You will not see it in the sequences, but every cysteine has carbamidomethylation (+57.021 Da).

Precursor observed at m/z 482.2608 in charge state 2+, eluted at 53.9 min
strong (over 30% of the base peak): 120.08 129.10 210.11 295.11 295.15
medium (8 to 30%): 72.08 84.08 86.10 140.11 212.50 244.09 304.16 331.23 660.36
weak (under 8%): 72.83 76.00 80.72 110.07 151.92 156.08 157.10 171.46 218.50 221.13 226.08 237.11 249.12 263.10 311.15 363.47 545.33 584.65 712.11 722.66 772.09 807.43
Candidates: {"GVFDVDK(+56.03)K": 0.75}
Measured neutral mass: 962.507 Da
Fragment ions: immonium V = 72.08 | immonium K-NH3 = 84.08 | immonium F = 120.08 | a(2) = 129.10 | b(2) = 157.10 | y(2) = 331.23 | y(4) = 545.33 | y(5) = 660.36 | y(6) = 807.43

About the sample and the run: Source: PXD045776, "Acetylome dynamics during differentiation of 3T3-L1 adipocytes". The sample originates from Mus musculus. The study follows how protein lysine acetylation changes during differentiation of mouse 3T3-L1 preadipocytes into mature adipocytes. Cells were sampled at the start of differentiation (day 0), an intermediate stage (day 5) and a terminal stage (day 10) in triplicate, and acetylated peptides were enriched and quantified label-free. Sample conditions: strain: 3T3-L1; material: differentiating adipocyte cells; extract: acetyl-lysine peptide immunoaffinity enrichment. The protein sample was treated with trypsin for digestion. Mass spectrometer used: Q Exactive HF.